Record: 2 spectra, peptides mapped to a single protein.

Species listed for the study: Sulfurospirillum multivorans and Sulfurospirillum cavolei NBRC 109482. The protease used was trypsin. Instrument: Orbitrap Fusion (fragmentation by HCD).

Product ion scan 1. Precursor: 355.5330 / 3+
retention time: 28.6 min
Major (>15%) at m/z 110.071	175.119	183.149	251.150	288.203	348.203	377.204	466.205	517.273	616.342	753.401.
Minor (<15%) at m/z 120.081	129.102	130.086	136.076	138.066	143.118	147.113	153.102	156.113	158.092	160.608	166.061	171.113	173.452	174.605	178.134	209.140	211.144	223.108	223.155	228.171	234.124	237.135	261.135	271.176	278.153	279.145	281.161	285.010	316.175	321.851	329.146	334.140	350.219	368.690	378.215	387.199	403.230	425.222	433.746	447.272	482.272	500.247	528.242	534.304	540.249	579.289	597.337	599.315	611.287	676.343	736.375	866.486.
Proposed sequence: TPLHVNDLR
Conf.: near certain, 99%
Peaks accounted for: y1 (175.119) | y2 (288.203) | y3 (403.230) | y4 (517.273) | y5 (616.342) | y6 (753.401) | y6 2+ (377.204) | y7 (866.486) | y7 2+ (433.746) | y8 2+ (482.272) | y8 3+ (321.851) | y1-NH3 (158.092) | y2-NH3 (271.176) | y4-NH3 (500.247) | y5-NH3 (599.315) | y6-NH3 (736.375) | y6-NH3 2+ (368.690) | a2 (171.113) | int(PL-CO) (183.149) | int(HV-CO) (209.140) | int(PL) (211.144) | int(LH-CO) (223.155) | int(HV) (237.135) | int(LH) (251.150) | int(VND) (329.146) | int(PLH) (348.203) | int(LHV) (350.219) | int(PLHV) (447.272) | int(HVND) (466.205) | int(PLHVND) (676.343) | imm H (110.071)

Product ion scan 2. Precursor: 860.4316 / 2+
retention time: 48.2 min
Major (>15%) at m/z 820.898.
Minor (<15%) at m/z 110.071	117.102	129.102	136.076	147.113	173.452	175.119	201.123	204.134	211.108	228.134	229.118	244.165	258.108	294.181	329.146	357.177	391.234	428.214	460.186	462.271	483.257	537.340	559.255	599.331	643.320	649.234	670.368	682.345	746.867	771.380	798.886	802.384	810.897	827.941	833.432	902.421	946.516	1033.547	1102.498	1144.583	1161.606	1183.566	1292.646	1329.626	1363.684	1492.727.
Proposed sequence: VQEAMQSIYAHAPFK
Conf.: near certain, 99%
Peaks accounted for: y1 (147.113) | y2 (294.181) | y3 (391.234) | y4 (462.271) | y5 (599.331) | y6 (670.368) | y7 (833.432) | y8 (946.516) | y9 (1033.547) | y10 (1161.606) | y11 (1292.646) | y12 (1363.684) | y12 2+ (682.345) | y13 (1492.727) | y13 2+ (746.867) | y14 2+ (810.897) | b2 (228.134) | b3 (357.177) | b4 (428.214) | b5 (559.255) | b12 (1329.626) | y1-H2O (129.102) | y10-NH3 (1144.583) | y14-NH3 2+ (802.384) | b2-NH3 (211.108) | int(QEA) (329.146) | int(QEAM) (460.186) | imm H (110.071) | imm Y (136.076)

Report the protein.
Cytosol nonspecific dipeptidase (pepD, A0AA86AMC5, Sulfurospirillum multivorans).

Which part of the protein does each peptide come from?
TPLHVNDLR (238-246), VQEAMQSIYAHAPFK (356-370).

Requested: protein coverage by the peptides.
covered=24; length=429 residues; coverage=6%